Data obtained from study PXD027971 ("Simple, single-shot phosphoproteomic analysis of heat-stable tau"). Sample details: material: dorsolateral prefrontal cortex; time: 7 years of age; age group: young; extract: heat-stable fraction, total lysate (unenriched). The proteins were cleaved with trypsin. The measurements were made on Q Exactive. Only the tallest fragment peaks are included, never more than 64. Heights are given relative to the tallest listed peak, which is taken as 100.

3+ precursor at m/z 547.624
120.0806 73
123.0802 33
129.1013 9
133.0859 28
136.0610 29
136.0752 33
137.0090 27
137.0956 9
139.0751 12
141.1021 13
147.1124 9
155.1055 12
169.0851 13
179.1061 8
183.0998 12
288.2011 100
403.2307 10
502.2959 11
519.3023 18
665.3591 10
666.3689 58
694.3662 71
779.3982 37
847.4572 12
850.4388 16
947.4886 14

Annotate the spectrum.
immonium F: 120.0806
immonium Y: 136.0752
y2: 288.2011
y3: 403.2307
y4: 502.2959
y5: 665.3591
a6: 666.3689
b6: 694.3662
y6: 779.3982
y7: 850.4388
y8: 947.4886

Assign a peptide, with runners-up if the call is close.
GRYGLFPANYVDLR [confident]

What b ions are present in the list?
b6.

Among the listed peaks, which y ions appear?
y2, y3, y4, y5, y6, y7 and y8.